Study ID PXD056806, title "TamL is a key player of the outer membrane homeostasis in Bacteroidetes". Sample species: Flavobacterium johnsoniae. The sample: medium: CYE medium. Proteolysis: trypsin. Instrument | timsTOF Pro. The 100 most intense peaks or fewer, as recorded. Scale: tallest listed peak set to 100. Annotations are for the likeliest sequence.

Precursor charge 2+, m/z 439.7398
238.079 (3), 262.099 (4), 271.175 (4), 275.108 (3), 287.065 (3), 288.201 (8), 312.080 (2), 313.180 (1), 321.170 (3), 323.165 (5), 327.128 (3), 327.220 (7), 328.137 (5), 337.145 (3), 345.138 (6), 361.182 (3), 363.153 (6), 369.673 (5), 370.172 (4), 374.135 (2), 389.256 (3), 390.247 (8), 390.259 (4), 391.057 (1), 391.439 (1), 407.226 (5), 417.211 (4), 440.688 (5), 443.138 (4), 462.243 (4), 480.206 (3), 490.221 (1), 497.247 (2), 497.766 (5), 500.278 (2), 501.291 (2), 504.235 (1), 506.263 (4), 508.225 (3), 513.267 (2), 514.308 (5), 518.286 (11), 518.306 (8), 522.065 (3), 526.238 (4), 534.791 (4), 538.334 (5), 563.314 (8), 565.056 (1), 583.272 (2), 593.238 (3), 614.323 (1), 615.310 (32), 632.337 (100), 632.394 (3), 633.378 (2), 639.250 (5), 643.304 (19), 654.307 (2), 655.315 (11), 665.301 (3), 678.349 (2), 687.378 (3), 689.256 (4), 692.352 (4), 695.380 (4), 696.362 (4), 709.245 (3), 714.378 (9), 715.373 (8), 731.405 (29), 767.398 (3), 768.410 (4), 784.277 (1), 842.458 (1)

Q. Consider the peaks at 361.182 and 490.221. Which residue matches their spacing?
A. The residue matching the gap of 129.039 is glutamate (E), residue mass 129.043.

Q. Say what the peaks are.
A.
y_2: 288.20
y_3: 389.26
y_4: 518.29
y_5: 632.34
y_6: 731.41
b_3: 361.18
b_4: 490.22
y_2-NH3: 271.18
y_4-H2O: 500.28
y_5-H2O: 614.32
y_5-NH3: 615.31
y_6-NH3: 714.38
int. NET-H2O: 327.13
int. NET: 345.14

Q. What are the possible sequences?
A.
* FVNETIR	0.99

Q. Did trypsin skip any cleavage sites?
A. None.

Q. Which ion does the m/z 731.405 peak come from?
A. Ion: y_6. m/z: 731.405. Corresponds to the last 6 residues (VNETIR), charge 1+.